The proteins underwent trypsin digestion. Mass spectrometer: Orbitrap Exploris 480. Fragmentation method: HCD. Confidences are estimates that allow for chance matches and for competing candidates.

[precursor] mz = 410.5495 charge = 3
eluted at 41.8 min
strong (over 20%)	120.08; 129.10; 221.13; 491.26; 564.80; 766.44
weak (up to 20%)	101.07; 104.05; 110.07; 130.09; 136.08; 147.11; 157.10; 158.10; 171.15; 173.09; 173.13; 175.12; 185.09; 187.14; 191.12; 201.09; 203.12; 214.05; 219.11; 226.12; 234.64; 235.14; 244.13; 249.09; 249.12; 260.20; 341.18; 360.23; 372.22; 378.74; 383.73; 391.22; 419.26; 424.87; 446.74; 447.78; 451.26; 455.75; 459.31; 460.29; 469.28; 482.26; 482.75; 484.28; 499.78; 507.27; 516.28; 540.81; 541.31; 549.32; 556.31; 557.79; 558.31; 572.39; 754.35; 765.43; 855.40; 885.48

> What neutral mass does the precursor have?
Multiplying (m/z − 1.00728) by 3 gives a neutral mass of 1228.627 Da.

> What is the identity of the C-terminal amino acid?
R (arginine).

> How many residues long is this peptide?
Peptide length = 10 residues.

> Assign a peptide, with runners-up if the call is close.
1) TFAEALEHRR [99%]

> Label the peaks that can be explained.
120.08 -> imm(F); 491.26 -> y8++; 221.13 -> a2+; 564.80 -> y9++; 191.12 -> internal FA-CO; 455.75 -> y7++; 175.12 -> y1+; 391.22 -> y6++; 219.11 -> internal FA; 249.12 -> b2+; 482.75 -> y8-NH3++; 234.64 -> y3++; 482.26 -> y8-H2O++; 110.07 -> imm(H); 173.09 -> internal AE-CO; 446.74 -> y7-H2O++; 201.09 -> internal AE